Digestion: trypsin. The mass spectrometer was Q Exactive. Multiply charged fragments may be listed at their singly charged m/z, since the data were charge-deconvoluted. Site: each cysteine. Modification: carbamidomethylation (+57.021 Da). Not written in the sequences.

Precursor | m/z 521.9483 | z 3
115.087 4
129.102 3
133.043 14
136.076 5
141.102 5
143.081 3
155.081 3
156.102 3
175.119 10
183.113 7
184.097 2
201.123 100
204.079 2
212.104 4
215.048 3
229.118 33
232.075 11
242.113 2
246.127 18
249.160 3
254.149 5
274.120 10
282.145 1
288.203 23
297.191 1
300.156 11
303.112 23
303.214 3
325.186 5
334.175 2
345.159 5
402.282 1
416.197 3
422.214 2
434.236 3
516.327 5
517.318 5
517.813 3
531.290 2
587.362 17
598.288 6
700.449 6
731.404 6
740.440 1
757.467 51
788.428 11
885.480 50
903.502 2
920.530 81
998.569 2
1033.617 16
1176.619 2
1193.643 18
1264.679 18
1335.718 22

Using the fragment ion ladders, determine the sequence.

For the precursor at m/z 521.9483 in charge state 3+, the neutral mass is 1562.823 Da.

Reading the y ions from the C-terminus, with water plus a proton (19.018) as the start:
y1 175.119: +156.101 = R
y2 303.214: +128.095 = K
y3 402.282: +99.068 = V
y4 516.327: +114.045 = N
y5 587.362: +71.035 = A
y6 700.449: +113.087 = L/I
y7 757.467: +57.018 = G
y8 920.530: +163.063 = Y
y9 1033.617: +113.087 = L/I
y10 1193.643: +160.026 = C(+57.02)
y11 1264.679: +71.036 = A
y12 1335.718: +71.039 = A
Gap between the last y ion and the whole peptide (MH+): 228.11 = a gap that fits D + L/I, or E + V, or M + P (order open)

b series, N-terminal end first, starting from the mass of a proton (1.007):
b2 229.118: +228.111 = a gap that fits D + L/I, or E + V, or M + P (order open)
b3 300.156: +71.038 = A

Result: {228.111}AACLYGLANVKR, incomplete where a mass is shown. I and L are not distinguished.

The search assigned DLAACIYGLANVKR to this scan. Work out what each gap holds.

DL accounts for the 228.111 gap (calc. 228.111).
Total: 1562.824 Da calculated, 1562.823 Da from the precursor.

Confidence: 0.99
Peak annotations:
115.09: int. AA-CO
133.04: Imm-C(cam)
136.08: Imm-Y
143.08: int. AA
175.12: y1
201.12: a2
204.08: int. AC-CO
229.12: b2
232.08: int. AC
246.13: int. CI-CO
274.12: int. CI
282.15: b3-H2O
300.16: b3
303.11: int. AAC
303.21: y2
334.18: int. IYG
345.16: int. ACI
402.28: y3
416.20: int. LAAC
516.33: y4
587.36: y5
700.45: y6
740.44: y7-NH3
757.47: y7
903.50: y8-NH3
920.53: y8
1033.62: y9
1176.62: y10-NH3
1193.64: y10
1264.68: y11
1335.72: y12